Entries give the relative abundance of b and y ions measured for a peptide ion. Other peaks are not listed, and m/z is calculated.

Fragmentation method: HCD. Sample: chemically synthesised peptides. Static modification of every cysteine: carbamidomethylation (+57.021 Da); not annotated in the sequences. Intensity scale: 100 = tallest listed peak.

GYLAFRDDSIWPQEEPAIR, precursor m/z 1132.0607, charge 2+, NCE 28
  175.12 27 [y1]
  334.18 12 [b3]
  456.29 86 [y4]
  585.34 25 [y5]
  708.38 9 [b6]
  823.41 30 [b7]
  856.42 9 [y14^2+]
  938.44 100 [b8]
  939.49 51 [y8]
  1025.47 8 [b9]
  1103.55 9 [y18^2+]
  1125.57 27 [y9]
  1138.55 11 [b10]
  1324.63 40 [b11]
  1325.68 90 [y11]
  1440.71 18 [y12]
  1555.74 14 [y13]
  1678.79 20 [b14]
  1807.83 44 [b15]

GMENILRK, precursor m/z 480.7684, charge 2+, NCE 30
  147.11 12 [y1]
  189.07 49 [b2]
  303.21 18 [y2]
  318.11 10 [b3]
  322.22 6 [y5^2+]
  386.74 29 [y6^2+]
  416.30 43 [y3]
  432.15 6 [b4]
  452.26 28 [y7^2+]
  529.38 28 [y4]
  545.24 6 [b5]
  643.42 74 [y5]
  658.32 1 [b6]
  772.47 100 [y6]
  814.42 7 [b7]

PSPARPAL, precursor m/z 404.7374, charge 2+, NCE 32
  132.10 4 [y1]
  185.09 20 [b2]
  300.19 7 [y3]
  312.70 30 [y6^2+]
  456.29 5 [y4]
  527.33 20 [y5]
  624.38 100 [y6]
  711.41 53 [y7]

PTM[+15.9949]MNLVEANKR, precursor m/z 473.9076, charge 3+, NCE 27
  175.12 9 [y1]
  199.11 5 [b2]
  244.65 5 [y4^2+]
  303.21 2 [y2]
  309.17 6 [y5^2+]
  346.14 4 [b3]
  358.71 9 [y6^2+]
  415.25 1 [y7^2+]
  417.26 7 [y3]
  472.27 3 [y8^2+]
  477.18 4 [b4]
  488.29 27 [y4]
  537.79 9 [y9^2+]
  591.23 34 [b5]
  611.31 11 [y10^2+]
  617.34 100 [y5]
  661.83 30 [y11^2+]
  704.31 36 [b6]
  716.40 24 [y6]
  803.38 2 [b7]
  829.49 4 [y7]
  943.53 3 [y8]
  1074.57 3 [y9]

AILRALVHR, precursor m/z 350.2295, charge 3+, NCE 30
  156.59 2 [y2^2+]
  175.12 21 [y1]
  185.13 3 [b2]
  312.18 11 [y2]
  376.24 5 [y6^2+]
  411.25 9 [y3]
  432.78 100 [y7^2+]
  454.31 5 [b4]
  489.32 33 [y8^2+]
  524.33 3 [y4]
  525.35 3 [b5]
  595.37 9 [y5]
  638.43 4 [b6]

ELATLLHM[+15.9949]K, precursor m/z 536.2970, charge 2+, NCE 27
  147.11 6 [y1]
  243.13 58 [b2]
  294.15 33 [y2]
  314.17 15 [b3]
  329.19 5 [y5^2+]
  379.72 25 [y6^2+]
  415.23 67 [y7^2+]
  431.21 48 [y3]
  471.78 22 [y8^2+]
  528.30 7 [b5]
  544.29 63 [y4]
  641.39 3 [b6]
  657.38 44 [y5]
  758.42 62 [y6]
  778.45 7 [b7]
  829.46 100 [y7]
  925.48 5 [b8]
  942.54 2 [y8]

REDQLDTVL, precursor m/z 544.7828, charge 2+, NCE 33
  132.10 22 [y1]
  231.17 13 [y2]
  265.12 5 [b4^2+]
  286.15 2 [b2]
  321.66 4 [b5^2+]
  379.18 5 [b6^2+]
  401.18 16 [b3]
  429.70 18 [b7^2+]
  529.24 49 [b4]
  642.32 29 [b5]
  757.35 80 [b6]
  858.40 100 [b7]
  957.46 24 [b8]

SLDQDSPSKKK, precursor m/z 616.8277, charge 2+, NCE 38
  147.11 53 [y1]
  201.12 93 [b2]
  275.21 25 [y2]
  316.15 23 [b3]
  403.30 19 [y3]
  459.26 10 [y8^2+]
  490.33 7 [y4]
  516.77 14 [y9^2+]
  587.39 61 [y5]
  674.42 68 [y6]
  789.45 56 [y7]
  917.51 31 [y8]
  1032.53 100 [y9]

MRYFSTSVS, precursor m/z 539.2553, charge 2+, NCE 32
  106.05 20 [y1]
  205.12 16 [y2]
  288.15 4 [b2]
  343.16 3 [b5^2+]
  451.21 3 [b3]
  598.28 12 [b4]
  685.31 17 [b5]
  786.36 20 [b6]
  873.39 100 [b7]
  972.46 12 [b8]

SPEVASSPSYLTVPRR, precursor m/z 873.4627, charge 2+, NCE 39
  175.12 53 [y1]
  185.09 51 [b2]
  314.13 100 [b3]
  413.20 19 [b4]
  428.27 12 [y3]
  484.24 9 [b5]
  544.81 6 [y9^2+]
  588.33 4 [y10^2+]
  628.39 6 [y5]
  716.90 8 [y13^2+]
  829.95 4 [y15^2+]
  1088.62 19 [y9]
  1262.69 8 [y11]
  1333.72 13 [y12]

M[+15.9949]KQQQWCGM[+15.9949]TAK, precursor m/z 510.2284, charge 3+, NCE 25
  147.11 6 [y1]
  218.15 3 [y2]
  266.63 10 [b4^2+]
  276.14 5 [b2]
  319.20 5 [y3]
  330.66 19 [b5^2+]
  342.15 16 [y6^2+]
  404.20 6 [b3]
  423.70 22 [b6^2+]
  435.19 18 [y7^2+]
  466.23 3 [y4]
  499.22 10 [y8^2+]
  503.72 9 [b7^2+]
  523.25 62 [y5]
  532.25 12 [b4]
  656.27 2 [b10^2+]
  660.31 24 [b5]
  683.29 100 [y6]
  691.32 12 [y11^2+]
  846.39 4 [b6]
  869.36 45 [y7]
  997.42 2 [y8]

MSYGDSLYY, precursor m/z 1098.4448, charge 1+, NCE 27
  182.08 2 [y1]
  219.08 21 [b2]
  345.14 66 [y2]
  382.14 22 [b3]
  439.16 23 [b4]
  458.23 5 [y3]
  545.26 4 [y4]
  554.19 100 [b5]
  641.22 66 [b6]
  660.29 9 [y5]
  754.31 100 [b7]
  880.37 22 [y7]
  917.37 40 [b8]
  967.40 4 [y8]